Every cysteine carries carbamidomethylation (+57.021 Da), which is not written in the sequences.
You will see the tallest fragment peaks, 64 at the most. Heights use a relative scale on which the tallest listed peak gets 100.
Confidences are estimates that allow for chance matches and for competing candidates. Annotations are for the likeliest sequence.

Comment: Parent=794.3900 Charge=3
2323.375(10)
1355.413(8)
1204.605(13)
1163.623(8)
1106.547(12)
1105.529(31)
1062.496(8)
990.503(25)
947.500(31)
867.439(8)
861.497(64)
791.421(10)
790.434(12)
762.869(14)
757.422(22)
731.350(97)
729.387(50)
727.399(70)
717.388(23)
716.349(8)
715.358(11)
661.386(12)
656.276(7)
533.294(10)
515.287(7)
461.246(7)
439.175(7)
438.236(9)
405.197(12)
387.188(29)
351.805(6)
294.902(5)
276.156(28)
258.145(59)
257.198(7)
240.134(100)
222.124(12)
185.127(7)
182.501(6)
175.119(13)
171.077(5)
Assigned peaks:
ion	m/z
y2	276.156
y3	405.197
y4	533.294
y5	661.386
y6	790.434
y8	990.503
y9	1105.529
y10	1204.605
y17(2+)	1062.496
b2	258.145
b4	515.287
b6(2+)	387.188
b2-H2O	240.134
Candidate peptides:
#1 EKKEEEKM(ox)EVDEAEKKEEK | very strong
Mods: oxidation on M8
Theoretical neutral mass: 2380.1316 Da
Intensity explained: 39%
Cleavages seen: 11 of 18
Protein: 26S proteasome non-ATPase regulatory subunit 1 (PSMD1, Q99460)
Location: 847-865
Precursor neutral mass: 2380.148 Da

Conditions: The sample is from Homo sapiens. Sample details: material: eutopic endometrial stromal cells; clinical group: control (no endometriosis); method: SILAC spike-in standard, Q Exactive LC-MS/MS. The peptides come from proteins digested with trypsin. The fragmentation method was HCD.